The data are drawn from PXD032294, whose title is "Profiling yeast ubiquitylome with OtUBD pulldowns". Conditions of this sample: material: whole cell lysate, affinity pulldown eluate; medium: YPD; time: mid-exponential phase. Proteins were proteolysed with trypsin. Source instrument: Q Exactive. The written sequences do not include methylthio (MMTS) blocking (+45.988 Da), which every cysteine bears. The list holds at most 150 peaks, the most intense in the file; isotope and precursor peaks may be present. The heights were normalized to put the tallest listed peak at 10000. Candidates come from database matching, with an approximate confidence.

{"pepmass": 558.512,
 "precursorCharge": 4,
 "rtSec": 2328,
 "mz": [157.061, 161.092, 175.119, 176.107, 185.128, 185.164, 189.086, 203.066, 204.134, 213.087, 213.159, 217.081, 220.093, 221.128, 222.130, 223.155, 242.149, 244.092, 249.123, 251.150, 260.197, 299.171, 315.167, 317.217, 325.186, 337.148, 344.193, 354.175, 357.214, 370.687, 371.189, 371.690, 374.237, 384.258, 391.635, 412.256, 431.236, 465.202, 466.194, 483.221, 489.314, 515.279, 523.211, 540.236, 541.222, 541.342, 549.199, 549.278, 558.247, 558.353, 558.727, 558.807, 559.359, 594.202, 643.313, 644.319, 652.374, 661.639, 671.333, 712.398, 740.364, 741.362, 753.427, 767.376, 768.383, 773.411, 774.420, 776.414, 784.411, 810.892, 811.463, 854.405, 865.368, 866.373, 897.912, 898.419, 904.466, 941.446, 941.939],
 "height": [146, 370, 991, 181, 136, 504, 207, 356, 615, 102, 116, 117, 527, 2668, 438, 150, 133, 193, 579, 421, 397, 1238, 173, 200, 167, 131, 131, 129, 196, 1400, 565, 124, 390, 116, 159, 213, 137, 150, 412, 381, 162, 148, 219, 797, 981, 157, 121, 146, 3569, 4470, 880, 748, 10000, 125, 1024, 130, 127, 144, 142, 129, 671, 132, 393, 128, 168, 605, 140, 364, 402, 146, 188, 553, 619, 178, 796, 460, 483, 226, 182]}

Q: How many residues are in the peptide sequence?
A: It has 19 residues.

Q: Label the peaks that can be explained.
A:
175.119 y1
489.314 y4
652.374 y5
753.427 y6
767.376 y12++
810.892 y13++
854.405 y14++
897.912 y15++
941.446 y16++
661.639 y17+++
249.123 b2
466.194 b9-H2O++
221.128 a2
222.130 a2 isotope
898.419 y15++ isotope
941.939 y16++ isotope

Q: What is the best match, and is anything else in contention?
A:
1. TFTSSSSNHEREDTYVSKR (0.99)